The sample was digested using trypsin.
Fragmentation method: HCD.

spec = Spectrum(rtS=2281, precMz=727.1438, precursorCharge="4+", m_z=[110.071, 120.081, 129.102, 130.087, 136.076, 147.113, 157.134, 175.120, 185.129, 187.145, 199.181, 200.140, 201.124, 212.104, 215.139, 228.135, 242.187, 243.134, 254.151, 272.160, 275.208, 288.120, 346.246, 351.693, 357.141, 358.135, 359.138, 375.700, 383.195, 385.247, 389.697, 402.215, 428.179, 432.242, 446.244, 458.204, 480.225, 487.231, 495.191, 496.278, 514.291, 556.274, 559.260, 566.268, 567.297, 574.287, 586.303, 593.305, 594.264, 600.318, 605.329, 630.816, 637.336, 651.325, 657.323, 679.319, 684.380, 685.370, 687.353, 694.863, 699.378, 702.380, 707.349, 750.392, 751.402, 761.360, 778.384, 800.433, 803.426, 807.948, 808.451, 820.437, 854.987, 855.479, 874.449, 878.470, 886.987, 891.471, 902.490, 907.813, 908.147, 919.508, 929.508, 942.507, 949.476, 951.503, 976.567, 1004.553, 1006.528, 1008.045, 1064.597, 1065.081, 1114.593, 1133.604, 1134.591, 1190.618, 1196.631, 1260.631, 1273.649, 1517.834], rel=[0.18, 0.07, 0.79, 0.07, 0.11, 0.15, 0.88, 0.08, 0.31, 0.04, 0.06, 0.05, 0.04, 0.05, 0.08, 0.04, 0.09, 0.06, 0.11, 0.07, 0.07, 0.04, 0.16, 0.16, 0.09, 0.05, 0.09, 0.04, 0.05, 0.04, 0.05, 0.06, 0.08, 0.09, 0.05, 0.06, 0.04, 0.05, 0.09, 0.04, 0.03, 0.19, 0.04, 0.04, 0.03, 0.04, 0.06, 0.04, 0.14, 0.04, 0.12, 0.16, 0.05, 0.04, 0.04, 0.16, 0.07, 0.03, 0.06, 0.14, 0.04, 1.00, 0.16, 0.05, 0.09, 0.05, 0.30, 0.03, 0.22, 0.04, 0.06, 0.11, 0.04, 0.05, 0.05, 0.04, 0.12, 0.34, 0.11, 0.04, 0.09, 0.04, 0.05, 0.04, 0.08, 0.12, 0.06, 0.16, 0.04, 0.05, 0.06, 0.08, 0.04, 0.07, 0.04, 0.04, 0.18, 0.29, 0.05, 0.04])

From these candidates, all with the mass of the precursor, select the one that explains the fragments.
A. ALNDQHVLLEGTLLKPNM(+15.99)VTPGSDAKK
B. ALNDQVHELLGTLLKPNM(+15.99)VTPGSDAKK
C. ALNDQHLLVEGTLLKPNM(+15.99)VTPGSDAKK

A. The b and y ion matches total 29 for A, 24 for B and 24 for C.

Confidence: very strong, 99%
Fragment assignments: {"y1+": 147.113, "y2+": 275.208, "y3+": 346.246, "y6+": 605.329, "y7+": 702.380, "y7++": 351.693, "y8+": 803.426, "y8++": 402.215, "y9+": 902.490, "y12+": 1260.631, "y12++": 630.816, "y13++": 694.863, "y14++": 751.402, "y15++": 807.948, "y17++": 886.987, "y18++": 951.503, "y19++": 1008.045, "y20++": 1064.597, "y25+++": 907.813, "b2+": 185.129, "b6+": 679.319, "b7+": 778.384, "b7++": 389.697, "b8+": 891.471, "b9+": 1004.553, "b10+": 1133.604, "b10++": 567.297, "b11+": 1190.618, "b14+": 1517.834, "y1-H2O+": 129.102, "y1-NH3+": 130.087, "y12-CH4SO+": 1196.631, "y17-CH4SO++": 854.987, "y17-NH3++": 878.470, "y18-CH4SO++": 919.508, "y18-H2O++": 942.507, "b7-NH3+": 761.360, "b8-NH3+": 874.449, "b12-H2O+": 1273.649, "b12-H2O++": 637.336, "a2+": 157.134, "a6+": 651.325, "a7+": 750.392, "TL-CO internal": 187.145, "AK internal": 200.140, "VT internal": 201.124, "PN internal": 212.104, "TL internal": 215.139, "LN internal": 228.135, "LK internal": 242.187, "LE internal": 243.134, "GTL-H2O internal": 254.151, "GTL internal": 272.160, "EGT internal": 288.120, "PGSD internal": 357.141, "NDQ internal": 358.135, "PNM(+15.99) internal": 359.138, "GTLL internal": 385.247, "PGSDA internal": 428.179, "PNM(+15.99)V internal": 458.204, "KPNM(+15.99) internal": 487.231, "PGSDAK internal": 556.274, "imm. H": 110.071, "y15++ 13C": 808.451, "y25+++ 13C": 908.147}